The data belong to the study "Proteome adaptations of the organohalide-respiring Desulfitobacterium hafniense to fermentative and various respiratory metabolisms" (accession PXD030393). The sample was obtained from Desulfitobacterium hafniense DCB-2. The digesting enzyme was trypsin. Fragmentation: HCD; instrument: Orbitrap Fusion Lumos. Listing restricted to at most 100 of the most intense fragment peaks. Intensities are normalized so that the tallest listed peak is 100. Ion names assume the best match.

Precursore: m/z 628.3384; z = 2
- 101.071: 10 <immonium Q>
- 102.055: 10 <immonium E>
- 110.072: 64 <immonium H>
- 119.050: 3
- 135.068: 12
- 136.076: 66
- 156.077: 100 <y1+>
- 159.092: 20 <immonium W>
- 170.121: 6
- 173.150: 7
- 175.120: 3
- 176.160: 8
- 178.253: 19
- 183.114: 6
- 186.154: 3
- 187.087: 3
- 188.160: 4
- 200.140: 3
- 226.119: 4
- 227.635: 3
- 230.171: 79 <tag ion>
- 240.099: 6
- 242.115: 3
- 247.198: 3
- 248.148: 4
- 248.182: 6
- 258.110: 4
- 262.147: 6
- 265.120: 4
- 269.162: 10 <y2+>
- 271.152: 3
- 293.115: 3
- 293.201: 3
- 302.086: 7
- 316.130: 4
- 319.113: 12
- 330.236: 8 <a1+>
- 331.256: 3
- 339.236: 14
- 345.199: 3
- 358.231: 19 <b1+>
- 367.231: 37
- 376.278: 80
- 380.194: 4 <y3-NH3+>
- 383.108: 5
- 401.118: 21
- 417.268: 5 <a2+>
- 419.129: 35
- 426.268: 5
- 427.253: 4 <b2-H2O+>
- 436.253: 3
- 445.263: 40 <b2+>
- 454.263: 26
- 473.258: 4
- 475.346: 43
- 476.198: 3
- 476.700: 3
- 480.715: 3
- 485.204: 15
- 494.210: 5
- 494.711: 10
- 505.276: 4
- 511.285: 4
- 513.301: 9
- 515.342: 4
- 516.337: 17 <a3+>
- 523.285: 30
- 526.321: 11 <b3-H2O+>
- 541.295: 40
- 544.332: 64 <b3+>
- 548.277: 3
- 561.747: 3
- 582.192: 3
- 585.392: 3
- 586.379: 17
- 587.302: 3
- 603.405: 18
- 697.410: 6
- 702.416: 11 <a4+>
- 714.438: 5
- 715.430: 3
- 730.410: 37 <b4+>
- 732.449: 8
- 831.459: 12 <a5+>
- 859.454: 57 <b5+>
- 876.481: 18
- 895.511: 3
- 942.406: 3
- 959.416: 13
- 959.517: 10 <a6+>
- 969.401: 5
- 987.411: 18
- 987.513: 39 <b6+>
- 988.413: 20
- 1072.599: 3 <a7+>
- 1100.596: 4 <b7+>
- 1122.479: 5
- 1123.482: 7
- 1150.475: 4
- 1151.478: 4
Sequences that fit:
* [+229.1629]-QSVWEQIH (confidence 0.99)
Chemical formula: C54[13C]4H87N14[15N]O16
Theoretical neutral mass: 1254.6560 Da
Share of listed intensity explained: 45%
Bonds covered: 7 of 7
Observed mass: 1254.662 Da
Cleavage: one end was not made by the enzyme